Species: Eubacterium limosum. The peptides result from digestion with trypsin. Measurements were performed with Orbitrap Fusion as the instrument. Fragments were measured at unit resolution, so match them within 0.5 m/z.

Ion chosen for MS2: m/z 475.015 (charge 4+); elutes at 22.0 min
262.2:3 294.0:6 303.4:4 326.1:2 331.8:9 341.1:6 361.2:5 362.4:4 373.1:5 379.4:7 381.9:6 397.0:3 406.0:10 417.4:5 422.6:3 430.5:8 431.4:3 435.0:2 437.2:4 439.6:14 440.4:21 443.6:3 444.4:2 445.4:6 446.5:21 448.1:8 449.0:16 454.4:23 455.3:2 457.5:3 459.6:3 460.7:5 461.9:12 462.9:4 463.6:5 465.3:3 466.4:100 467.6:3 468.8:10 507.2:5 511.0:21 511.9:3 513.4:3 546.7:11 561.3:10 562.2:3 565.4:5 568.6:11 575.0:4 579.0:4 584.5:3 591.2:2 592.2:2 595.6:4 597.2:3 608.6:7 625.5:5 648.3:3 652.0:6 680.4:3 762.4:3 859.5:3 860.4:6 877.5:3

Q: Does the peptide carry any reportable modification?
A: No, none to report.

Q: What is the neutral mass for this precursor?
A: 1896.031 Da, found by subtracting 1.00728 from the m/z and multiplying the difference by 4.

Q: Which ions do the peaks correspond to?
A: y2 262.2, y3 361.2, b8^2 406.0, b13^3 446.5, b9^2 454.4, b10^2 511.0, y5 561.3, y5 13C 562.2, b11^2 568.6, y6 648.3, y7 762.4, y8 877.5

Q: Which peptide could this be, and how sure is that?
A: KKPANALSPIDNSSIVDK, 99%